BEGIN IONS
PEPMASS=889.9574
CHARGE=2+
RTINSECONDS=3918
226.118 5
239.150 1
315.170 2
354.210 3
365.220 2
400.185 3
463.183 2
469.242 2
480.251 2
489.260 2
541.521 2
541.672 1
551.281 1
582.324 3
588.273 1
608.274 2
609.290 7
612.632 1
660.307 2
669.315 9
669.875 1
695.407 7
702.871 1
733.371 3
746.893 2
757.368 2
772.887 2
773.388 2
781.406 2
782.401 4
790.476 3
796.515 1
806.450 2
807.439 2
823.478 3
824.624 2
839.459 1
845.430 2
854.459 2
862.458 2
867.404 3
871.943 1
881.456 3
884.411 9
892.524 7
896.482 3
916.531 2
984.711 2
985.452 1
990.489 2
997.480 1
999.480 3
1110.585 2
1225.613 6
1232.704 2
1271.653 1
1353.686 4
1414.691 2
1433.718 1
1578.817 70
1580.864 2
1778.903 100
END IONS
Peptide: AEPQKDLIQFEDFAK
Confidence in the match: 99%
PTMs: none; Elemental formula: C81H123N19O26; Mass error: +6.5 ppm; Cleavages seen: 9 of 14; Source protein: Methionine--tRNA ligase (metG, A5FLM7); Protein positions: 599-613; Organism: Flavobacterium johnsoniae; Precursor neutral mass: 1777.900 Da
Fragment matches:
365.220 y3
463.183 int(EDFA)
469.242 int(PQKD)
480.251 y4
582.324 int(PQKDL)
609.290 y5
669.315 b6
695.407 int(PQKDLI)
781.406 y13-NH3++
782.401 b7
845.430 y14-H2O++
867.404 y7-NH3
881.456 p-NH3++
884.411 y7
997.480 y8
1110.585 y9
1225.613 y10
1353.686 y11
1414.691 b12
1578.817 y13
1778.903 p

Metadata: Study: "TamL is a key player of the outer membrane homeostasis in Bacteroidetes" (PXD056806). The sample was sourced from Flavobacterium johnsoniae. Experimental condition: medium: CYE medium. Proteins were digested with trypsin. The data come from timsTOF Pro.